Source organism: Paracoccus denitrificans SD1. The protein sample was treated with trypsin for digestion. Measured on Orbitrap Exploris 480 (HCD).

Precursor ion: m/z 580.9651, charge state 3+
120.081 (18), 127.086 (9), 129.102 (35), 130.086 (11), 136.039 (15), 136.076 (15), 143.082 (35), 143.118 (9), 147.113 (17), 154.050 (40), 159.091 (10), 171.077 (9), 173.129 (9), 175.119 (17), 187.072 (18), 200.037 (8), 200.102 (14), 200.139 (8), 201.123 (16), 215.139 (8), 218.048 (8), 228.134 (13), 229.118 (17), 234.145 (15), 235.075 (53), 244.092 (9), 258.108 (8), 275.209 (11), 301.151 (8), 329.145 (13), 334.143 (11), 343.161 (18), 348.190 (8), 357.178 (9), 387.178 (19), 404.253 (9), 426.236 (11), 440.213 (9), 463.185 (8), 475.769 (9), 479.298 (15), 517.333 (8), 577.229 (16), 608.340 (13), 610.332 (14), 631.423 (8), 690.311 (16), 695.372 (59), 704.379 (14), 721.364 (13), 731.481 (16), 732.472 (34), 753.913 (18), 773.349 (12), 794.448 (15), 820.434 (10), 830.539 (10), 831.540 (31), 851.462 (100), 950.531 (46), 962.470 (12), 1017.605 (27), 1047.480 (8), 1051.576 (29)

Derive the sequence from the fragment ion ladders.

Precursor m/z = 580.9651, charge = 3+, neutral mass = 1739.873 Da.

y series from the C-terminal end, starting value H2O + H+ (19.018):
y1 147.113: +128.095 = K
y2 275.209: +128.096 = K
y4 479.298: +204.089 = a gap that could be F + G
y5 608.340: +129.042 = E
y6 695.372: +87.032 = S
y7 794.448: +99.076 = V
y8 851.462: +57.014 = G
y9 950.531: +99.069 = V
y10 1051.576: +101.045 = T
How far from the last y ion to MH+? 689.30 = a gap, not read here

b-ion ladder, read starting at the N-terminus, from a single proton (1.007):
b2 235.075: +234.068 = a gap that could be C + M, or M(+15.99) + S
b3 334.143: +99.068 = V
b4 463.185: +129.042 = E
b5 577.229: +114.044 = N
b6 690.311: +113.082 = L/I

So far the sequence reads {234.068}VENLTVGVSE{204.089}KK, with masses in place of the unread parts. L stands for leucine or isoleucine, which have the same mass.

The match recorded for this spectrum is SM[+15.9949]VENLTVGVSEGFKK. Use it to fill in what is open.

Gap 234.068 -> SM[+15.9949] (234.067)
Gap 204.089 -> GF (204.090)
Its calculated mass is 1739.876 Da, and the precursor gives 1739.873.

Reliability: 99%
Fragment assignments: {"y8+": 851.46, "y6+": 695.37, "b2+": 235.08, "y9+": 950.53, "y1-H2O+": 129.10, "y10+": 1051.58, "y14++": 753.91, "internal-EG": 187.07, "immonium F": 120.08, "internal-VEN": 343.16, "y1+": 147.11, "internal-VE": 229.12, "internal-TV": 201.12, "b5+": 577.23, "b6+": 690.31, "y7+": 794.45, "y4+": 479.30, "y13++": 704.38, "internal-NL": 228.13, "y5+": 608.34, "b7-H2O+": 773.35, "y1-NH3+": 130.09, "y8++": 426.24, "y2+": 275.21, "b3+": 334.14, "internal-ENL": 357.18, "y9++": 475.77, "b2-CH4SO+": 171.08, "internal-EN": 244.09, "internal-TV-CO": 173.13, "internal-LT": 215.14, "internal-NL-CO": 200.14, "b4+": 463.19, "y6++": 348.19}